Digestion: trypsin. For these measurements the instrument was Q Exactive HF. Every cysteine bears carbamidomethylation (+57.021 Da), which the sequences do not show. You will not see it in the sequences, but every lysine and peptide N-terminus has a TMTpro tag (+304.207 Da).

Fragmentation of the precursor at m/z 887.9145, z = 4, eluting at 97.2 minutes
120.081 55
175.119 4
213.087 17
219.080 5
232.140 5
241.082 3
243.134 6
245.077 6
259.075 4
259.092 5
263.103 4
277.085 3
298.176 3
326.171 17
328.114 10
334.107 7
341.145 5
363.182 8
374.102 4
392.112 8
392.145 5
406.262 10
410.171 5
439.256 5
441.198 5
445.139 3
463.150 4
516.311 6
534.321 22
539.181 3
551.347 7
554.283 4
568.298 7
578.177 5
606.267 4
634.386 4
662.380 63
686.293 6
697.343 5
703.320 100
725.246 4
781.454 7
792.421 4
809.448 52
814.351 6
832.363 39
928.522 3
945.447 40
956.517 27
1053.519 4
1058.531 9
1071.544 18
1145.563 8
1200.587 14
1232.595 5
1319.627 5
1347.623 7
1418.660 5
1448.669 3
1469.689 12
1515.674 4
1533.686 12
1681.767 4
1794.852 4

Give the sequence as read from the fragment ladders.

For precursor m/z 887.9145 and charge 4+: neutral mass 3547.629 Da.

The y-ion series, read from the C-terminus, with a start of 19.018 (water plus a proton):
y1 175.119: +156.101 = R
y2 232.140: +57.021 = G
y3 363.182: +131.042 = M
y5 606.267: +243.085 = a gap, perhaps D + Q, or E + N, or G + W
y6 703.320: +97.053 = P
y7 832.363: +129.043 = E
y8 945.447: +113.084 = L/I
y9 1058.531: +113.084 = L/I
y10 1145.563: +87.032 = S
y11 1232.595: +87.032 = S
y12 1319.627: +87.032 = S
y13 1448.669: +129.042 = E
From the last y ion up to MH+: 2099.97 = an unread stretch

b-ion series, N-terminus onward, starting at 1.007 (a proton):
b1 406.262: +405.255 = T with the terminal +304.21
b2 534.321: +128.059 = Q
b3 662.380: +128.059 = Q
b4 809.448: +147.068 = F
b5 956.517: +147.069 = F
b6 1071.544: +115.027 = D
b7 1200.587: +129.043 = E
b8 1347.623: +147.036 = M(+15.99)
b9 1418.660: +71.037 = A
b10 1533.686: +115.026 = D

Between the cleavages of b 1533.686 and y 1448.669, by the precursor mass: 567.29 = an unread stretch

Together the steps give TQQFFDEM[+15.9949]AD<567.29>ESSSLLEP<243.085>MGR, with each open stretch written as its mass. L stands for leucine or isoleucine, which have the same mass.

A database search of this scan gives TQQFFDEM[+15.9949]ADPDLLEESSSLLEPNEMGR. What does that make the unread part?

PDLLE weighs 567.290, for the gap of 567.29.
NE weighs 243.086, for the gap of 243.085.
Its calculated mass is 3547.630 Da, and the precursor gives 3547.629.

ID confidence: secure
Fragment matches:
| m/z | ion |
|---|---|
| 175.12 | y1 |
| 232.14 | y2 |
| 363.18 | y3 |
| 606.27 | y5 |
| 703.32 | y6 |
| 832.36 | y7 |
| 945.45 | y8 |
| 1058.53 | y9 |
| 1145.56 | y10 |
| 1232.60 | y11 |
| 1319.63 | y12 |
| 1448.67 | y13 |
| 406.26 | b1 |
| 534.32 | b2 |
| 662.38 | b3 |
| 809.45 | b4 |
| 956.52 | b5 |
| 1071.54 | b6 |
| 1200.59 | b7 |
| 1347.62 | b8 |
| 1418.66 | b9 |
| 1533.69 | b10 |
| 686.29 | y6-NH3 |
| 814.35 | y7-H2O |
| 516.31 | b2-H2O |
| 792.42 | b4-NH3 |
| 1469.69 | b10-CH4SO |
| 1515.67 | b10-H2O |
| 1681.77 | b12-CH4SO |
| 1794.85 | b13-CH4SO |
| 634.39 | a3 |
| 781.45 | a4 |
| 928.52 | a5 |
| 213.09 | internal-DP |
| 219.08 | internal-M[+15.9949]A |
| 241.08 | internal-EE-H2O |
| 243.13 | internal-LE |
| 245.08 | internal-DE |
| 259.08 | internal-EM[+15.9949]-H2O |
| 259.09 | internal-EE |
| 263.10 | internal-FD |
| 277.09 | internal-EM[+15.9949] |
| 326.17 | internal-PDL |
| 328.11 | internal-DPD |
| 334.11 | internal-M[+15.9949]AD |
| 341.15 | internal-EPN |
| 374.10 | internal-DEM[+15.9949]-H2O |
| 392.11 | internal-DEM[+15.9949] |
| 392.15 | internal-FDE |
| 410.17 | internal-FFD |
| 439.26 | internal-PDLL |
| 441.20 | internal-DPDL |
| 463.15 | internal-DEM[+15.9949]A |
| 539.18 | internal-FDEM[+15.9949] |
| 568.30 | internal-PDLLE |
| 697.34 | internal-PDLLEE |
| 120.08 | F immonium |